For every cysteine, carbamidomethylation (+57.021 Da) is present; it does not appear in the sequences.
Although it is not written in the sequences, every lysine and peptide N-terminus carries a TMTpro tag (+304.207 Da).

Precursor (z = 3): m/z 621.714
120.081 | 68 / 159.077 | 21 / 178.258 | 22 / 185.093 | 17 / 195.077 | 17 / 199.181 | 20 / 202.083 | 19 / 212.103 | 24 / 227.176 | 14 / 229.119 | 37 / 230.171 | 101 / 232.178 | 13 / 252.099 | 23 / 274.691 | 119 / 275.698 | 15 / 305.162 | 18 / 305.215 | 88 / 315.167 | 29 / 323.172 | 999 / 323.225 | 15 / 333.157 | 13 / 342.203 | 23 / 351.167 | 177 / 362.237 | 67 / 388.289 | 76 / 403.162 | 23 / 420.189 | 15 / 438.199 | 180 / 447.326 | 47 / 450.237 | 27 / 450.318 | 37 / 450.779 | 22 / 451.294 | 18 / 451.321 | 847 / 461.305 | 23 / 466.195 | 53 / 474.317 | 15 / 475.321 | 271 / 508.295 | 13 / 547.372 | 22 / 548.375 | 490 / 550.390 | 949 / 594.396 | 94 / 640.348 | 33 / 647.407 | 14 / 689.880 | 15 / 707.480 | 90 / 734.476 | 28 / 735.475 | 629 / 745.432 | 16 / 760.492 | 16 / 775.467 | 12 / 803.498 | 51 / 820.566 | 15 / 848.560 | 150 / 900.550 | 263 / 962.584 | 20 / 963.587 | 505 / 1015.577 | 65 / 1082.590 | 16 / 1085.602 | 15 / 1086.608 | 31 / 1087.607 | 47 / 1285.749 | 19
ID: GLFIIDPN[-17.0265]GVVK
Confidence: favoured, 70%
Neutral mass: 1862.120 Da
Fragment annotation:
451.321	y1
550.390	y2
275.698	y2++
803.498	y5
900.550	y6
450.779	y6++
1015.577	y7
508.295	y7++
362.237	b1
475.321	b2
735.475	b4
848.560	b5
963.587	b6
447.326	a2
594.396	a3
707.480	a4
820.566	a5
195.077	PN[-17.0265] internal
199.181	II-CO internal
227.176	II internal
229.119	ID internal
252.099	PN[-17.0265]G internal
342.203	IID internal
351.167	PN[-17.0265]GV internal
450.237	PN[-17.0265]GVV internal
120.081	imm F
305.215	intact tag

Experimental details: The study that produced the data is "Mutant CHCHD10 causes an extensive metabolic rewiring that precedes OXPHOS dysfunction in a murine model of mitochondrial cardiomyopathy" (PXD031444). Taxonomy: Mus musculus. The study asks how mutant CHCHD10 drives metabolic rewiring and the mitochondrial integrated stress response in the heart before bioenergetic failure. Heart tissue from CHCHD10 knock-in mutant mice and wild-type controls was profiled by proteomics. Sample conditions: material: heart. The digestion used trypsin. The measurements used Orbitrap Fusion Lumos as the mass spectrometer and HCD for fragmentation.